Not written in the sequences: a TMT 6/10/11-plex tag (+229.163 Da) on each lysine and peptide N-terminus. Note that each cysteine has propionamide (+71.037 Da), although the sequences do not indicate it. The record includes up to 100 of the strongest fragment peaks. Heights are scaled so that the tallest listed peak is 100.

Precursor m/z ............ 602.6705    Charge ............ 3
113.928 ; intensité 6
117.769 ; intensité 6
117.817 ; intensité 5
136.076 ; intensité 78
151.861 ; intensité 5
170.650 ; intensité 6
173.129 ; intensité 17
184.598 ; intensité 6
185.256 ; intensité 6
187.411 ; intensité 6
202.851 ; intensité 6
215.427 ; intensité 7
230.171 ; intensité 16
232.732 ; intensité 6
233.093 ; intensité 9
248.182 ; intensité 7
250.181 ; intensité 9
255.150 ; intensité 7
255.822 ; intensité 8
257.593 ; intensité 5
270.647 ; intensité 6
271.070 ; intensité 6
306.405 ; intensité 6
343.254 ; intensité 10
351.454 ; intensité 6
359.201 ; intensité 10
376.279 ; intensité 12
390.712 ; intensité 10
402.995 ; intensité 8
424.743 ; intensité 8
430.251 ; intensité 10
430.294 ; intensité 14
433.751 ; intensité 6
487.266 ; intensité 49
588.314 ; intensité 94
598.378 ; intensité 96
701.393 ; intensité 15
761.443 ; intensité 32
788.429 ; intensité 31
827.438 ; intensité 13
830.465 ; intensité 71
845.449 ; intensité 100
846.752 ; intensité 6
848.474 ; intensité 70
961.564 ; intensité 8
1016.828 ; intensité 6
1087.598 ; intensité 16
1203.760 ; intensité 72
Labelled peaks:
  136.08 Imm-Y
  230.17 whole tag
  255.15 y2-NH3
  343.25 b1
  359.20 y3
  430.29 b2
  487.27 y5
  588.31 y6
  598.38 b4
  701.39 y7
  761.44 b5
  788.43 y8
  827.44 y9-H2O
  830.47 b6-H2O
  845.45 y9
  848.47 b6
  961.56 b7
  1087.60 b9-H2O
Call: LSPAYSLGSLTGASPR [near certain]
Theoretical neutral mass: 1804.9886 Da; Intensity explained: 72%; Bond coverage: 11 of 15; Protein: Pleckstrin homology-like domain family B member 1 (Phldb1, Q6PDH0); Protein positions: 540-555; Organism: Mus musculus

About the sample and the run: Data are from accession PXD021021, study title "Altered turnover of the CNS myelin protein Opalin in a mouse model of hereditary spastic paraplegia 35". This sample is of Mus musculus origin. The digest was prepared with trypsin. The data come from LTQ Orbitrap Velos. Where isotope peaks gave a fragment's charge, it was converted to its singly charged m/z.